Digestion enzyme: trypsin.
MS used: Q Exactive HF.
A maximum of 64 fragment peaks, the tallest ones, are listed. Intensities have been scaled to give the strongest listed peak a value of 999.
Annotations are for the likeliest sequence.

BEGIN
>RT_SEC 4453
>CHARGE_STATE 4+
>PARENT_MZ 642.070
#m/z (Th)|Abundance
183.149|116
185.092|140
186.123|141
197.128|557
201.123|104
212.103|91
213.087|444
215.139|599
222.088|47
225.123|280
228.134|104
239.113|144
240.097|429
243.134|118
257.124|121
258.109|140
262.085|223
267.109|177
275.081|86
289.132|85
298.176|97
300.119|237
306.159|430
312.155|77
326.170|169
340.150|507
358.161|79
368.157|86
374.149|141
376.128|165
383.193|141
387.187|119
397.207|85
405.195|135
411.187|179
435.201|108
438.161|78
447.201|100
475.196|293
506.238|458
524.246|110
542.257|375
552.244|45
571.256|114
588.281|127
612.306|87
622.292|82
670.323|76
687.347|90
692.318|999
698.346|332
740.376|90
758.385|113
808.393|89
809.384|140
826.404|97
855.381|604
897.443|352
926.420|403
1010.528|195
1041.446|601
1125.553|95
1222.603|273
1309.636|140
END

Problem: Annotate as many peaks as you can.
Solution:
- 405.195: y3
- 542.257: y4
- 698.346: y6
- 826.404: y7
- 897.443: y8
- 1010.528: y9
- 1125.553: y10
- 1222.603: y11
- 1309.636: y12
- 262.085: b2
- 376.128: b3
- 475.196: b4
- 588.281: b5
- 687.347: b6
- 758.385: b7
- 387.187: y3-H2O
- 524.246: y4-H2O
- 808.393: y7-H2O
- 809.384: y7-NH3
- 571.256: b5-NH3
- 670.323: b6-NH3
- 740.376: b7-H2O
- 447.201: a4
- 257.124: internal AQG
- 300.119: internal SPD
- 326.170: internal PDI
- 374.149: internal C[Carbamidomethyl]NV
- 397.207: internal PDIA

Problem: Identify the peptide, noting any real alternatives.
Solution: TC[Carbamidomethyl]NVLVAIEQQSPDIAQGVHEEK
Conf.: 0.99
Other possibilities: none found
Looks chimeric with: ELDAYWAEMR, charge 2, m/z 642.29; its peaks: b2 243.134, y2 306.159, b3 358.161, y3 435.201, y4 506.238, y5 692.318, y6 855.381, y7 926.420, y8 1041.446